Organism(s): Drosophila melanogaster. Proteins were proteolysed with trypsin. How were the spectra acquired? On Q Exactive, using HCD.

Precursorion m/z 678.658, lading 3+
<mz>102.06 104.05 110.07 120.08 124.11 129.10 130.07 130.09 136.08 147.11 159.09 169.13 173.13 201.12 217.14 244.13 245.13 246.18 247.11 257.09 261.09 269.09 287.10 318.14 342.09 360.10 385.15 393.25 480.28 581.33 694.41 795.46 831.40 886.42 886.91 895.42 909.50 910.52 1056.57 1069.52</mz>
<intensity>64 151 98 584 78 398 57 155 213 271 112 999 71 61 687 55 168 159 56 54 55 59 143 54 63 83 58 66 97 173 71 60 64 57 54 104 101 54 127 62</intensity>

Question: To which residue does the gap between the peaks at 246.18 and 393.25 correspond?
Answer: The two peaks differ by 147.07; this matches phenylalanine (F), residue mass 147.07.

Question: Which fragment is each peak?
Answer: 147.11 -> y1 | 246.18 -> y2 | 393.25 -> y3 | 480.28 -> y4 | 581.33 -> y5 | 694.41 -> y6 | 795.46 -> y7 | 909.50 -> y8 | 1056.57 -> y9 | 895.42 -> y15^2 | 245.13 -> b2 | 129.10 -> y1-H2O | 130.09 -> y1-NH3 | 886.91 -> y15-NH3^2 | 217.14 -> a2 | 244.13 -> DK internal | 261.09 -> ME internal | 342.09 -> EDD-H2O internal | 360.10 -> EDD internal | 102.06 -> E immonium | 104.05 -> M immonium | 120.08 -> F immonium

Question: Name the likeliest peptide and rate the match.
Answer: LMEDDMDKFNTITSFVK (99%)

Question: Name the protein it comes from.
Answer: RNA helicase (Dmel\CG7878, Q7K4L8), residues 508 to 524.